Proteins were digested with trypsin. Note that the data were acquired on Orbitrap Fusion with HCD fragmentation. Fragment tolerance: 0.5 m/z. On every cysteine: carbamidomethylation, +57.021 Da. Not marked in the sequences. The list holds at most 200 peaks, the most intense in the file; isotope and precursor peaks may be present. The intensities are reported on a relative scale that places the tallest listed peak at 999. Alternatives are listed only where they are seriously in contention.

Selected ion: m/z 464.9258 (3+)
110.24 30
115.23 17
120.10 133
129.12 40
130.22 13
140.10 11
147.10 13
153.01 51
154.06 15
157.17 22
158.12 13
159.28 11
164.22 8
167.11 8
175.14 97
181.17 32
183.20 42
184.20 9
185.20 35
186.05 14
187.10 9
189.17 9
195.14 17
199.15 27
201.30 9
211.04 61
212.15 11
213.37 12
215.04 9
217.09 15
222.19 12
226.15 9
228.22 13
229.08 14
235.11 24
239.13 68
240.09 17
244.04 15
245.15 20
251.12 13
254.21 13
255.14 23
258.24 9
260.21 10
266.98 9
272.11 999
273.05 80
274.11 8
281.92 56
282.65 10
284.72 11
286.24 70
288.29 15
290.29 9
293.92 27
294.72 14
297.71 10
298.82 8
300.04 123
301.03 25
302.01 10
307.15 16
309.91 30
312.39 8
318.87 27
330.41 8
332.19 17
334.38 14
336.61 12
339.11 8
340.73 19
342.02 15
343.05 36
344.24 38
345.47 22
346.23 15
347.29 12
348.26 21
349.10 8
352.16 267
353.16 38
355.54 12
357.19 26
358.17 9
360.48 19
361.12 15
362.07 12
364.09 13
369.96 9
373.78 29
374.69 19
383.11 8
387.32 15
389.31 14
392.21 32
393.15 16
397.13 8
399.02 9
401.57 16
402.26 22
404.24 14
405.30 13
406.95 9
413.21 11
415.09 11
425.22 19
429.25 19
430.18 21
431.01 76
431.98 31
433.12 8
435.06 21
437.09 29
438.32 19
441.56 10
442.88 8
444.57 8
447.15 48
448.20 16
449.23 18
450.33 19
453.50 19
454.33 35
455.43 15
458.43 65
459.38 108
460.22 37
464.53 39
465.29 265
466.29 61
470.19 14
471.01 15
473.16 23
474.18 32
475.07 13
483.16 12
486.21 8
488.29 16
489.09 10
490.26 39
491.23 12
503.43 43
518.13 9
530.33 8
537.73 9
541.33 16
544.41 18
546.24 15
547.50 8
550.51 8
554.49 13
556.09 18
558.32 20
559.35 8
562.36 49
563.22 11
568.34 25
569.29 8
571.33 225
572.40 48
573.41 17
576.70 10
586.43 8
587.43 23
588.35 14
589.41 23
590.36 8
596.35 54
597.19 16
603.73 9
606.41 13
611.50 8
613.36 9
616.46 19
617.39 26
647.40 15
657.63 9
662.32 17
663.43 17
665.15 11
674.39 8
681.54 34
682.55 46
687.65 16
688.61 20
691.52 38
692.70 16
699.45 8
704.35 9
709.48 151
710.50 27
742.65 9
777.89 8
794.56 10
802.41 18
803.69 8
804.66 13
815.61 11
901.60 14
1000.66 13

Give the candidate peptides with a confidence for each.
{"THLIPFLPSDPR": "99%"}

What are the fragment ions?
120.10 -> immonium F; 157.17 -> y1-H2O; 175.14 -> y1; 239.13 -> b2; 255.14 -> y2-NH3; 272.11 -> y2; 352.16 -> b3; 353.16 -> b3 13C; 459.38 -> precursor-H2O^3+; 474.18 -> y4; 475.07 -> y4 13C; 562.36 -> b5; 563.22 -> b5 13C; 571.33 -> y5; 572.40 -> y5 13C; 709.48 -> b6; 710.50 -> b6 13C

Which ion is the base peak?
m/z 272.11 is y2: the last 2 residues (PR), charge 1+.